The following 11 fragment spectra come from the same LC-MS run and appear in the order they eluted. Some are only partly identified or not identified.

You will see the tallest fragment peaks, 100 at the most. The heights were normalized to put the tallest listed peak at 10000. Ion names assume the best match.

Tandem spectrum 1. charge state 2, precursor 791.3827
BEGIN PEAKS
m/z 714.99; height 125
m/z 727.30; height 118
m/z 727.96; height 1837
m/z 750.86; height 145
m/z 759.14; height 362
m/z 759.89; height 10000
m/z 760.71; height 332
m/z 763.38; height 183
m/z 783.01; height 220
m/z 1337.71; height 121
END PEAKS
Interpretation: [TMT6plex]-M[Oxidation]M[Oxidation]GGAGPGSSLEAR, 0.60

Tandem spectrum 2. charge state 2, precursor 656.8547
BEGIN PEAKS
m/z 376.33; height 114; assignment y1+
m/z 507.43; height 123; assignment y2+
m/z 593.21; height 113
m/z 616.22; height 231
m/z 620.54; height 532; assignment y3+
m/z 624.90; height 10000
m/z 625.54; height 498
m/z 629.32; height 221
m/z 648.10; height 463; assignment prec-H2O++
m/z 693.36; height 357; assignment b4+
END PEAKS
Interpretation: [TMT6plex]-NSM[Oxidation]DIMK[TMT6plex], 0.90
Modifications: a TMT 6/10/11-plex tag on the N-terminus, oxidation on M3 and a TMT 6/10/11-plex tag on K7
Calculated mass: 1311.6932 Da
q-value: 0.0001

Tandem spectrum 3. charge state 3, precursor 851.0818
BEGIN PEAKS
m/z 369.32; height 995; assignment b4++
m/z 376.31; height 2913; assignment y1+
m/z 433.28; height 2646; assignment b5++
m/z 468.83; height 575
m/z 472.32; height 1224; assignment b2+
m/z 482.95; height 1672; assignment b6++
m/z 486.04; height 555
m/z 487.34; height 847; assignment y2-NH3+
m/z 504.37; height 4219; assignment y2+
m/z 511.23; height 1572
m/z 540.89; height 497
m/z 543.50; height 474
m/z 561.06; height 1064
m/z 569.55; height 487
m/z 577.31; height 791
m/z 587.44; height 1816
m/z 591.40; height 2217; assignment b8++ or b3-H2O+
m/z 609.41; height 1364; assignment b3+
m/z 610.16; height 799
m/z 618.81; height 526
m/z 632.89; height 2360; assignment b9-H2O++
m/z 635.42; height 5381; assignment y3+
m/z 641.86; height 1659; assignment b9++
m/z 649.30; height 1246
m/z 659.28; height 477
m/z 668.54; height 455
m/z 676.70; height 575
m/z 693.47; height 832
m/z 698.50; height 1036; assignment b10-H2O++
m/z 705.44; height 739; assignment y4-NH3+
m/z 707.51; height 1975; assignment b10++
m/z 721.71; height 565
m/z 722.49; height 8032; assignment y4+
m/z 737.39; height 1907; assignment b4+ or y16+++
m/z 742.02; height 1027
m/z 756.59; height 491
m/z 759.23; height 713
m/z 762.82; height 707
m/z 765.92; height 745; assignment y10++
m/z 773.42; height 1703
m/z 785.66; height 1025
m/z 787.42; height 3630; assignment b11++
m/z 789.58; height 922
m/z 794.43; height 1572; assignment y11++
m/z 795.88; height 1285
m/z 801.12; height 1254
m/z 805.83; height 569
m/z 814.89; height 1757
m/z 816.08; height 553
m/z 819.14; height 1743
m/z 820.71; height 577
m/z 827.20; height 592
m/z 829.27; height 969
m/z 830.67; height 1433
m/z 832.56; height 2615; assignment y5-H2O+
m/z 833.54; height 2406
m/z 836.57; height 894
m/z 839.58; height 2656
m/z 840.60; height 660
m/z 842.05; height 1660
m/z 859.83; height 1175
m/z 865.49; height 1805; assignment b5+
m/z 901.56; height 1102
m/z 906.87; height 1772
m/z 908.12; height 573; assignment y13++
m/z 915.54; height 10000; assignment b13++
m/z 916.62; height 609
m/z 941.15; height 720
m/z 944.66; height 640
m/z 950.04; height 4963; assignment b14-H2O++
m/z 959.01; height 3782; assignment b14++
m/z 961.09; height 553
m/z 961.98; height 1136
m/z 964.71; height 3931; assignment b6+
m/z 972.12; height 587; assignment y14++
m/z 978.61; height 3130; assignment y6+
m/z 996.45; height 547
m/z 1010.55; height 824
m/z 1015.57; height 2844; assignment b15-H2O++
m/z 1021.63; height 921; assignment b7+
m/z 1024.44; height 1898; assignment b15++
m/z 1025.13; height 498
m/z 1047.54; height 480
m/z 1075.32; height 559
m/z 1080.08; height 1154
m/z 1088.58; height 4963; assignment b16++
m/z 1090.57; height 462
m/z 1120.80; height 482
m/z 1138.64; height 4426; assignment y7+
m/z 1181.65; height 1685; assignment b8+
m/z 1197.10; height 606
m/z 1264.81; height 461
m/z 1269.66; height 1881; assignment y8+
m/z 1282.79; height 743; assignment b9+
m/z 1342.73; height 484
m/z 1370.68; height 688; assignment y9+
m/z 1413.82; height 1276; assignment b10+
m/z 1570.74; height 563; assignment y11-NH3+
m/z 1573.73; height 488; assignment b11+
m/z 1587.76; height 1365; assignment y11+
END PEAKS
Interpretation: [TMT6plex]-LEHQQVGC[Carbamidomethyl]TMC[Carbamidomethyl]QQSMQK[TMT6plex], 0.99
Modifications: a TMT 6/10/11-plex tag on the N-terminus, carbamidomethylation on C8, carbamidomethylation on C11 and a TMT 6/10/11-plex tag on K17
Calculated mass: 2550.2217 Da
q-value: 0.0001

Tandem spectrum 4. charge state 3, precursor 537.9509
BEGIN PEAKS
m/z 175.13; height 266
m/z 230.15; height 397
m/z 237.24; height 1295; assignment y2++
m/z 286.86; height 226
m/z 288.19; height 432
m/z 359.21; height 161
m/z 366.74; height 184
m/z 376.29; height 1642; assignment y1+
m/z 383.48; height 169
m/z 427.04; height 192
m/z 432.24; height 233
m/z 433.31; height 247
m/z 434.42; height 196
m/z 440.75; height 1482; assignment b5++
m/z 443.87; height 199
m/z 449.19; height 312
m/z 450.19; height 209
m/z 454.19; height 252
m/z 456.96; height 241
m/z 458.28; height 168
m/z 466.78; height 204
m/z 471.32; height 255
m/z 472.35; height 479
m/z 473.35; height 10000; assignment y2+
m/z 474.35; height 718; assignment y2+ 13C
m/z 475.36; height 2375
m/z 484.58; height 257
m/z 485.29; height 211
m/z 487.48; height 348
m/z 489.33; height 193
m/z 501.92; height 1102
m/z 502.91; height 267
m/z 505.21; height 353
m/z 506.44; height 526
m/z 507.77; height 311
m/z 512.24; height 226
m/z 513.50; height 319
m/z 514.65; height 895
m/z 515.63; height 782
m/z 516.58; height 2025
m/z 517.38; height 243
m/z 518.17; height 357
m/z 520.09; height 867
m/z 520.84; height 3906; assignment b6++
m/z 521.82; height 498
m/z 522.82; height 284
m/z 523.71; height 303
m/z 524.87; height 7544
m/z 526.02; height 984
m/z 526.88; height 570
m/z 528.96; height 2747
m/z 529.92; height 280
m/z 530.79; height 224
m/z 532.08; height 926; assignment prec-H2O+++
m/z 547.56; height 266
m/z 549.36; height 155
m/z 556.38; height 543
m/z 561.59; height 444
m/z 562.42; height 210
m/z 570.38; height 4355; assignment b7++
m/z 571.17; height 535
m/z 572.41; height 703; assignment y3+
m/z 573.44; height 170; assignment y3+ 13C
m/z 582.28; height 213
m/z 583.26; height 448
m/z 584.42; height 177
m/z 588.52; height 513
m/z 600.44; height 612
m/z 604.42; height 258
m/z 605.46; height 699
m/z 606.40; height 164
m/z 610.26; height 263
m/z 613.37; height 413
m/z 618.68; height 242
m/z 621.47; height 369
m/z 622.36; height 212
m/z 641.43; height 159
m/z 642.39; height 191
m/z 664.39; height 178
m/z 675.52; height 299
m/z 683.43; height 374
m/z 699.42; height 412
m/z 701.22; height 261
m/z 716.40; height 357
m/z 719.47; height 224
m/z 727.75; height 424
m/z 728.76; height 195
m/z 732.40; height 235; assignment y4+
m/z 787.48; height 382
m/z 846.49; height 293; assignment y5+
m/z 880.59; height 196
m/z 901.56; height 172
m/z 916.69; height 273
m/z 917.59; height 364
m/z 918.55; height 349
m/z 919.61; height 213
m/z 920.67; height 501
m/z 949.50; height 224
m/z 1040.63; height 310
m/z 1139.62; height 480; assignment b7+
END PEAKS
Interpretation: [TMT6plex]-FM[Oxidation]QNNC[Carbamidomethyl]VPK[TMT6plex], 0.99
Modifications: a TMT 6/10/11-plex tag on the N-terminus, oxidation on M2, carbamidomethylation on C6 and a TMT 6/10/11-plex tag on K9
Calculated mass: 1610.8315 Da
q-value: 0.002

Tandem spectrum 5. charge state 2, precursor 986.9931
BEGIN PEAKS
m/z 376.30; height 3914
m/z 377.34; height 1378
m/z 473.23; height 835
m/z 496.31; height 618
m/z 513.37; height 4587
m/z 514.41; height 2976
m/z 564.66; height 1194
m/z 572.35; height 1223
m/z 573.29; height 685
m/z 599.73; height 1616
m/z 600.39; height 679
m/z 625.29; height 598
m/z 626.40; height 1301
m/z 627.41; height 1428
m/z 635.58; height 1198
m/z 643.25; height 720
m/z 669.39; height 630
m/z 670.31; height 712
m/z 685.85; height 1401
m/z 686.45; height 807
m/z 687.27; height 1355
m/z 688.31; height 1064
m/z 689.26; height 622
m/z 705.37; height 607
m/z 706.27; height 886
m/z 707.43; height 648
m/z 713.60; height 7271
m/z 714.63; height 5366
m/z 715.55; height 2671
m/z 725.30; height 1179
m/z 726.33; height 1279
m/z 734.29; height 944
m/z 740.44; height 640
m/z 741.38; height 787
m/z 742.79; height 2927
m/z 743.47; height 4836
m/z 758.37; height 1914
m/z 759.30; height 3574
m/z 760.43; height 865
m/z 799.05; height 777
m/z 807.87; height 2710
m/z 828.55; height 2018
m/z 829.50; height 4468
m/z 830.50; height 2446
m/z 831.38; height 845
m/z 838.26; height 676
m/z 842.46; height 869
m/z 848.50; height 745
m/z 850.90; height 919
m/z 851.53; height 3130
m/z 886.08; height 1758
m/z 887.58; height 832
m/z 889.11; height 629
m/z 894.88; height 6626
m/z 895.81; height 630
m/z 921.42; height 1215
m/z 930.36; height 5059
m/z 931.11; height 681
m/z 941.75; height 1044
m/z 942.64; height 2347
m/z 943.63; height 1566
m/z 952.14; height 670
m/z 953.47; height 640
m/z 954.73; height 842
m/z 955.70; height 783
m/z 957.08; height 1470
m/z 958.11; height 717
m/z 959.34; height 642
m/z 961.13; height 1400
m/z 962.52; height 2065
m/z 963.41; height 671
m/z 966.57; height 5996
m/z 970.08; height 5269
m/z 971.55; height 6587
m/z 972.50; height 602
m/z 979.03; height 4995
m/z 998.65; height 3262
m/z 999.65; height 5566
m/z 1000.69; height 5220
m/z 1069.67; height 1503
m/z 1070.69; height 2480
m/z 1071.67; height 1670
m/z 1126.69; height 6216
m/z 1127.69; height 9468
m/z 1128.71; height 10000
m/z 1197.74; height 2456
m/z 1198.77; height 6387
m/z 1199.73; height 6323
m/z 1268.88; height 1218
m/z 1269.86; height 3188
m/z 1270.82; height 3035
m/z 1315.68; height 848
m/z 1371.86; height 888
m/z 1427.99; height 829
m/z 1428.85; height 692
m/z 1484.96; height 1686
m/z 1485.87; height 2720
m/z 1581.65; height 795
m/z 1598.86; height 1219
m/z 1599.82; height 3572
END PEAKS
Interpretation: no peptide assigned

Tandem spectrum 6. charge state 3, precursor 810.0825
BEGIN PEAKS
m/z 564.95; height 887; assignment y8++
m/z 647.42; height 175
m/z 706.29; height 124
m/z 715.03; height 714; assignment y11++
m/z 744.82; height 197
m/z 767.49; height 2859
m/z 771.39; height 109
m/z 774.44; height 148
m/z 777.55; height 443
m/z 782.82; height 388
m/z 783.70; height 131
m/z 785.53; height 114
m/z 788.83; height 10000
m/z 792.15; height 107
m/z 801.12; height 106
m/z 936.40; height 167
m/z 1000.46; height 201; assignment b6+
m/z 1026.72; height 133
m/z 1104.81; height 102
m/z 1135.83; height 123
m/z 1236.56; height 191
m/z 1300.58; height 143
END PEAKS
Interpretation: [TMT6plex]-M[Oxidation]M[Oxidation]ETMDQGDVIIRPSSK[TMT6plex], 0.35; or [TMT6plex]-M[Oxidation]METM[Oxidation]DQGDVIIRPSSK[TMT6plex], 0.35; or [TMT6plex]-MM[Oxidation]ETM[Oxidation]DQGDVIIRPSSK[TMT6plex], 0.20
Same sequence; the site is what is uncertain.

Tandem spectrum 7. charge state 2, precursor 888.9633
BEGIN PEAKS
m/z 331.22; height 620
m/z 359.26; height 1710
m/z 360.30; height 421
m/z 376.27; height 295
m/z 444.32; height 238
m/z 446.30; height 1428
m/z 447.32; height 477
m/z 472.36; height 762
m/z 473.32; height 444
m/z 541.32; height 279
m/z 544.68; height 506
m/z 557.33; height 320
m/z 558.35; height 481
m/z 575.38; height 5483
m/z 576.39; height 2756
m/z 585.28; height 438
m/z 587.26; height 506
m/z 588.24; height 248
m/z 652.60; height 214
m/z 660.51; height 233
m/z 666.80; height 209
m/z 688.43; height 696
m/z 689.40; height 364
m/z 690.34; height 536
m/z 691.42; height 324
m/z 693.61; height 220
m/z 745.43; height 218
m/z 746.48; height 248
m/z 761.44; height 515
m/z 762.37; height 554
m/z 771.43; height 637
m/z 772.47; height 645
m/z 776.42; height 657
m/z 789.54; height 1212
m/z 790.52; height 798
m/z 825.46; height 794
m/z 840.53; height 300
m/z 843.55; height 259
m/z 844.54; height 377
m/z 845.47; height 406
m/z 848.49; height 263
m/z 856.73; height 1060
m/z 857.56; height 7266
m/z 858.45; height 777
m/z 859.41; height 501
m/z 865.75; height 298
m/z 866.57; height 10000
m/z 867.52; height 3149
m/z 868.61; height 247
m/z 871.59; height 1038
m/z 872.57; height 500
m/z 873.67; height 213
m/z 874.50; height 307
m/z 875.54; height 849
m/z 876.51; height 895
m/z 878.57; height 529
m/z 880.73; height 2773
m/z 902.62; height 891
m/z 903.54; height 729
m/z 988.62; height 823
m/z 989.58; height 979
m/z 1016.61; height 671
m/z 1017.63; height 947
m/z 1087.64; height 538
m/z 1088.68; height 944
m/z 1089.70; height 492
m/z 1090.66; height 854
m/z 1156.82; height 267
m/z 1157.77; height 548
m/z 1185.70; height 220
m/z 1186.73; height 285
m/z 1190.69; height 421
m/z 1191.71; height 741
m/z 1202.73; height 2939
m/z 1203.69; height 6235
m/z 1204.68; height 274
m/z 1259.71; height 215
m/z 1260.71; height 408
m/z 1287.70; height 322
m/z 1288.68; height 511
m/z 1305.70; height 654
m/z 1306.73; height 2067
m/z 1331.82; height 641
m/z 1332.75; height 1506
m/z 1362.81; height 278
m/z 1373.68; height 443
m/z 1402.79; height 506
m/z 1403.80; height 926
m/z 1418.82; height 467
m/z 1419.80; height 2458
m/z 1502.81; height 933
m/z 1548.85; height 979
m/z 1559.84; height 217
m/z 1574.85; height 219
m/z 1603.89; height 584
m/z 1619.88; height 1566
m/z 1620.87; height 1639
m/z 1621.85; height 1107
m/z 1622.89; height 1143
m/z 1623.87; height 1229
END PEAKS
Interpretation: no confident match

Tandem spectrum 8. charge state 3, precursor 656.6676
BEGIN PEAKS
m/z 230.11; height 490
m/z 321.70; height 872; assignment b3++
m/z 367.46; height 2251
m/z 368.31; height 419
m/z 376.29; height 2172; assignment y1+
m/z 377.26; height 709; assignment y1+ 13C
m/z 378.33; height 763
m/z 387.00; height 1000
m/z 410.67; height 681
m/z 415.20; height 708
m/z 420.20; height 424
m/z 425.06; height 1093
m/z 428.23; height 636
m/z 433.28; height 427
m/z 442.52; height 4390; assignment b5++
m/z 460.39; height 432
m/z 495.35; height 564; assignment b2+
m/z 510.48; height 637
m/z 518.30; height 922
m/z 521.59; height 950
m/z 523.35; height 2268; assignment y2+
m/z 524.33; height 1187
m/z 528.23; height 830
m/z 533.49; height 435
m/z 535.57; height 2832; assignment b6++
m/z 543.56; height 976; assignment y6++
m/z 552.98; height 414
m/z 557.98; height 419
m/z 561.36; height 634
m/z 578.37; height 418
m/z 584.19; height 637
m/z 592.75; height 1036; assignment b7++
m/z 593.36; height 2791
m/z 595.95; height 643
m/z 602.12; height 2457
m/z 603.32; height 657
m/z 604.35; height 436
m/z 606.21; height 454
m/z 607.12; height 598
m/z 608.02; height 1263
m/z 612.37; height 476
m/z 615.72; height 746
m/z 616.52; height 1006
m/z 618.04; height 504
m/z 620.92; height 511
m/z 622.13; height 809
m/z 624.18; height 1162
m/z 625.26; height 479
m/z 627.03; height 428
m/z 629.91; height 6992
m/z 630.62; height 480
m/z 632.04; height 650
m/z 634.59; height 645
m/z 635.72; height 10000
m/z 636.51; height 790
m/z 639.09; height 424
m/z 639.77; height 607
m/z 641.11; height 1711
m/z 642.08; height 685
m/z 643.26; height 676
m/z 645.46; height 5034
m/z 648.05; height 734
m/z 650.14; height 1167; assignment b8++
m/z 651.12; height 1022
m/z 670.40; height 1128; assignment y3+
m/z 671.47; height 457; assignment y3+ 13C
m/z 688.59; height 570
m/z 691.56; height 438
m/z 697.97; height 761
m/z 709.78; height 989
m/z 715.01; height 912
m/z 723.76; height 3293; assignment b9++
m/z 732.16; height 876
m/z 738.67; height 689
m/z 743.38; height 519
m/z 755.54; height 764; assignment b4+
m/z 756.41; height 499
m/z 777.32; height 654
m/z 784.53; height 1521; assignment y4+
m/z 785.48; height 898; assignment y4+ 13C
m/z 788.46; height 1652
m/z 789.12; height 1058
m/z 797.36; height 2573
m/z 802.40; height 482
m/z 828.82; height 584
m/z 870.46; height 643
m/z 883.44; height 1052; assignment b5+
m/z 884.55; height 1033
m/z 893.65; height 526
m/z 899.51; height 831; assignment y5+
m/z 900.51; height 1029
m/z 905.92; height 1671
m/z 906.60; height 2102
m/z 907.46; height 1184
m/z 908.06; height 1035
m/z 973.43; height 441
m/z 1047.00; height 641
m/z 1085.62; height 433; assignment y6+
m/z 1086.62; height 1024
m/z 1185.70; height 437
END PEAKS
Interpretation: [TMT6plex]-QHM[Oxidation]LQWDNFM[Oxidation]K[TMT6plex], 0.99
Modifications: a TMT 6/10/11-plex tag on the N-terminus, oxidation on M3, oxidation on M10 and a TMT 6/10/11-plex tag on K11
Calculated mass: 1966.9799 Da
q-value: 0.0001

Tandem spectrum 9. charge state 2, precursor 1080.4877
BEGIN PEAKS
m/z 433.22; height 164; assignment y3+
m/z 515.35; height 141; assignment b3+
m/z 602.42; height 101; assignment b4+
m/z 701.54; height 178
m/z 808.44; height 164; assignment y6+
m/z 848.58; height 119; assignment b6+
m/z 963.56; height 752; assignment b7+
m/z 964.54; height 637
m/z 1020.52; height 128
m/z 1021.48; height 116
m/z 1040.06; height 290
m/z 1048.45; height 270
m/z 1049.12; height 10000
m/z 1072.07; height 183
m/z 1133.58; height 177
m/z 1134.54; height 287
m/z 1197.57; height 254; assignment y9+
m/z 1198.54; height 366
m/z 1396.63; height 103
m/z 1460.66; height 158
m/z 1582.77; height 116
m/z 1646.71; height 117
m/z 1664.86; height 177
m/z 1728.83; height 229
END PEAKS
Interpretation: [TMT6plex]-GVESVFDIM[Oxidation]EMEDEER, 0.80; or [TMT6plex]-GVESVFDIMEM[Oxidation]EDEER, 0.10
Same sequence; the site is what is uncertain.

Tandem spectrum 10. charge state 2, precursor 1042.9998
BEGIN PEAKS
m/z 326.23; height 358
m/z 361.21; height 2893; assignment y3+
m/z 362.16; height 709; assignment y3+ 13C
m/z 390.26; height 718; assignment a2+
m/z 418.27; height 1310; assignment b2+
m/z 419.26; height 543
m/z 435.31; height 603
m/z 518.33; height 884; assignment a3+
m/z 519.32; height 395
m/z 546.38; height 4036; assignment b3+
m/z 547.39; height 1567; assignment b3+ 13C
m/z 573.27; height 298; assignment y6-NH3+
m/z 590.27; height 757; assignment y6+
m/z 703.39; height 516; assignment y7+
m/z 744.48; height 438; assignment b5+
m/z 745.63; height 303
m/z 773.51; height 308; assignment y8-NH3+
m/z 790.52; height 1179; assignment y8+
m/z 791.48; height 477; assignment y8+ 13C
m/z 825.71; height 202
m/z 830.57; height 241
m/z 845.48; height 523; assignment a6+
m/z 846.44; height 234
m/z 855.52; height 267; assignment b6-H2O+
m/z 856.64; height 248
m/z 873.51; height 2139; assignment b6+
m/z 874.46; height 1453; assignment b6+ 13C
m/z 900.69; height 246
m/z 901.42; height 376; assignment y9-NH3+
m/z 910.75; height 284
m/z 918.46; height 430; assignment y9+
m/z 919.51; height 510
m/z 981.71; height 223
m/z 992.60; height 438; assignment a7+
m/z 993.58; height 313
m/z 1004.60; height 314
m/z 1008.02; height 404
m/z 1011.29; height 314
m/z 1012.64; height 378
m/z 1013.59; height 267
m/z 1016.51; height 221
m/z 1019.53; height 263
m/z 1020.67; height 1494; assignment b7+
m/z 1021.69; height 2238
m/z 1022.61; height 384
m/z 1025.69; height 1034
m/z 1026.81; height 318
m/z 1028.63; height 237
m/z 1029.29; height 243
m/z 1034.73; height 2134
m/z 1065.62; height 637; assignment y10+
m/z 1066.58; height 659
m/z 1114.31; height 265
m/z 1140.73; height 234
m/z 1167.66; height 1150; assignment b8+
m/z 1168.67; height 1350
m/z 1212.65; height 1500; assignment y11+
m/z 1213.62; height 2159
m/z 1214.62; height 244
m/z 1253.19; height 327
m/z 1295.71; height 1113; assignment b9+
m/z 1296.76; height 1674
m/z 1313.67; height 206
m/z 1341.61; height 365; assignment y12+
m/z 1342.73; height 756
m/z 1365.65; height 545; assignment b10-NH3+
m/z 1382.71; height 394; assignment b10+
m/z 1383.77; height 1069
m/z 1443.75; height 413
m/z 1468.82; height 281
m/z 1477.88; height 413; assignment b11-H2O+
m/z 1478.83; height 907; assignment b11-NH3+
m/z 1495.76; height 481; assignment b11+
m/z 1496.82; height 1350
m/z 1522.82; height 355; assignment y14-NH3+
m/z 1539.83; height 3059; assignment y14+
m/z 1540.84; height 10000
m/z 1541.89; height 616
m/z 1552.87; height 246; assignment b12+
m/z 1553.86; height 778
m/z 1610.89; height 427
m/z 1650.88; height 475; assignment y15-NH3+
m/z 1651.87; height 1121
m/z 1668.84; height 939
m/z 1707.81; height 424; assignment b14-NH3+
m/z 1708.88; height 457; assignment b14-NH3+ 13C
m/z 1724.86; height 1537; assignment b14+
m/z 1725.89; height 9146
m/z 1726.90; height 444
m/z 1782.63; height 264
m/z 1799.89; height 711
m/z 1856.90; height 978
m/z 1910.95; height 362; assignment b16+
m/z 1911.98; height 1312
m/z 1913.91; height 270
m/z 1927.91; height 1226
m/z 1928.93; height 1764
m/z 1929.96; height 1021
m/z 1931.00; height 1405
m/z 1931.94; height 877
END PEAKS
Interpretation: [TMT6plex]-GMQPTEFFQSLGGDGER, 0.99
Modifications: a TMT 6/10/11-plex tag on the N-terminus
Calculated mass: 2083.9836 Da
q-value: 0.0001

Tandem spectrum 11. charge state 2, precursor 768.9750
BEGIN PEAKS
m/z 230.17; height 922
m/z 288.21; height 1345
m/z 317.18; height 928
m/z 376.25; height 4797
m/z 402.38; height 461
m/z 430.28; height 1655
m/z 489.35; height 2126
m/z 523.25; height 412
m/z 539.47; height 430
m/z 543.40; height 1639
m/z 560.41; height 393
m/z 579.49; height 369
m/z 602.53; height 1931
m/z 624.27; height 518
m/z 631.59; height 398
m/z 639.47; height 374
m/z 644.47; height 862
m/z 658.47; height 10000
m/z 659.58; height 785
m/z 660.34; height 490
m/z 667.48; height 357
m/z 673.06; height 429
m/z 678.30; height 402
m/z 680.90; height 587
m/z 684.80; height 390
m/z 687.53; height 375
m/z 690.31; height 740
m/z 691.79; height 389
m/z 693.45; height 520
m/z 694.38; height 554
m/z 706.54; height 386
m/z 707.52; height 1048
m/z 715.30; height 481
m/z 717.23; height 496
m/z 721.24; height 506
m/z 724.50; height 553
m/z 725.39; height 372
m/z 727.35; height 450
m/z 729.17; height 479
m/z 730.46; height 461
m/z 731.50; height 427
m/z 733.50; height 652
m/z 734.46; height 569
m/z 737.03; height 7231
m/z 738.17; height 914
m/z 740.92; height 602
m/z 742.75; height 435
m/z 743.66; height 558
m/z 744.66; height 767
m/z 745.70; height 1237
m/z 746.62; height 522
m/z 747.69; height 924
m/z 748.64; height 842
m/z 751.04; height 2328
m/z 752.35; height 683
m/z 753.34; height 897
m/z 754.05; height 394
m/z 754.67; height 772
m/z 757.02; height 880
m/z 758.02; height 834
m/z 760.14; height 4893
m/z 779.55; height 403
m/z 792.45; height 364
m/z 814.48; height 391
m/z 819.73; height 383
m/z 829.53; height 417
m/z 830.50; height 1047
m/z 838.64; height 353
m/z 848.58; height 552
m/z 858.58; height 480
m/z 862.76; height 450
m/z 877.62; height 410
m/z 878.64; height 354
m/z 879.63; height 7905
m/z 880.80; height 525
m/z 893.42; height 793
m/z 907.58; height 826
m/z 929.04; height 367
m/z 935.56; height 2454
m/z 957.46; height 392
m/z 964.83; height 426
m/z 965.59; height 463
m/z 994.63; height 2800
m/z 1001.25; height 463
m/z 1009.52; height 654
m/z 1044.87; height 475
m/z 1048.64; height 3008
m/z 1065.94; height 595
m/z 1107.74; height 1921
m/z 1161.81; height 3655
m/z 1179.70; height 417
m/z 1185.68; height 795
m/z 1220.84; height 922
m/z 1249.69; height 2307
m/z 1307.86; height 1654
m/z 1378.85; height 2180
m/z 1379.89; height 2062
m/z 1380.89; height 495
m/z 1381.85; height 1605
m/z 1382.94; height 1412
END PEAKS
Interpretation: no confident match

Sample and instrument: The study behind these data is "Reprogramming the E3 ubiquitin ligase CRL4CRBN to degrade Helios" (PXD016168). The sample material stems from Homo sapiens. Recorded for this sample: run type: fraction series; strain: Jurkat; material: cells; health: T-cell acute lymphoblastic leukemia cell line; time: 4 hours; tmt channels: vehicle (DMSO) x3, ALV1 1 µM, ALV2 1 µM; fraction: 12. Proteolytic enzyme: trypsin. Acquisition: CID on Orbitrap Fusion Lumos. Expect fragment mass errors of up to 0.5 m/z.